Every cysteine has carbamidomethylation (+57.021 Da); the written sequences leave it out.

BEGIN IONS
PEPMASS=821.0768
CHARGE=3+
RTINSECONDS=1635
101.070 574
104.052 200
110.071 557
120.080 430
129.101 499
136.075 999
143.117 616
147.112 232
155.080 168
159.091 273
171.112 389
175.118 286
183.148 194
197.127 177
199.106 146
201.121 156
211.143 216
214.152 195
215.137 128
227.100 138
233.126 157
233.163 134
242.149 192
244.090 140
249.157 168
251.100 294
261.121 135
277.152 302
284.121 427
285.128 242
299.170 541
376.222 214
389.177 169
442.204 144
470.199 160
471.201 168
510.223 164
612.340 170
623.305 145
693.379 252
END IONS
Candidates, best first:
1. GIQLVDYGSTGSSNLEEVHNTLK - 50%
Peak annotations:
ion	m/z
y_1	147.112
y_5	612.340
b_2	171.112
b_3	299.170
y_1-H2O	129.101
a_2	143.117
Q immonium	101.070
H immonium	110.071
Y immonium	136.075

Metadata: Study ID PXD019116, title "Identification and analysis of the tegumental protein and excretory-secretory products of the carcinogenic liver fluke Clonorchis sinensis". The study's record names Rattus norvegicus and Clonorchis sinensis. Sample details: time: adult stage. Proteolytic enzyme: trypsin. MS/MS acquired on LTQ Orbitrap Elite.